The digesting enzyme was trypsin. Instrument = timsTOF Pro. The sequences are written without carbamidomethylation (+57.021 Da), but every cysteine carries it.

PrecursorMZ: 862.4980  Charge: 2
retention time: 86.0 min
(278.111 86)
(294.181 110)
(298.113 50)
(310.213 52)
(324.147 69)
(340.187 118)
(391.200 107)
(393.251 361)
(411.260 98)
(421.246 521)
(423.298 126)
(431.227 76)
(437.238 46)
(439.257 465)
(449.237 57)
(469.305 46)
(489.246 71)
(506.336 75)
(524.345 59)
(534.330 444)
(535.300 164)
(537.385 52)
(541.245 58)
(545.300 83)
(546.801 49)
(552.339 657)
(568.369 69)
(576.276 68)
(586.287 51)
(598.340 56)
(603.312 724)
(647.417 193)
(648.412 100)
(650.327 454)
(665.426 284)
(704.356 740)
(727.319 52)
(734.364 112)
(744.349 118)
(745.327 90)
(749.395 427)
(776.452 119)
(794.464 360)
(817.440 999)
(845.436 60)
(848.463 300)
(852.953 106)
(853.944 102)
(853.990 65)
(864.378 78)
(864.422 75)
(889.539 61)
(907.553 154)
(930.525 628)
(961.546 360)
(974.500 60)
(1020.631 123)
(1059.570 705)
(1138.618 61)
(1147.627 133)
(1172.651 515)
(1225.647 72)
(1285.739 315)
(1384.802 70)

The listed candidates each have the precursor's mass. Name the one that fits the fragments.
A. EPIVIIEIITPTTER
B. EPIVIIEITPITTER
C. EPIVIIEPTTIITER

A. Match counts for b and y ions: 15 for A, 12 for B and 10 for C.

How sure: 99%
Assignments: 603.312 (y5), 704.356 (y6), 817.440 (y7), 930.525 (y8), 1059.570 (y9), 1172.651 (y10), 1285.739 (y11), 1384.802 (y12), 340.187 (b3), 439.257 (b4), 552.339 (b5), 665.426 (b6), 794.464 (b7), 907.553 (b8), 1020.631 (b9), 586.287 (y5-NH3), 421.246 (b4-H2O), 534.330 (b5-H2O), 647.417 (b6-H2O), 776.452 (b7-H2O), 889.539 (b8-H2O), 411.260 (a4), 524.345 (a5), 853.990 (prec-NH3^2), 310.213 (internal-PIV), 423.298 (internal-PIVI), 469.305 (internal-IIEI)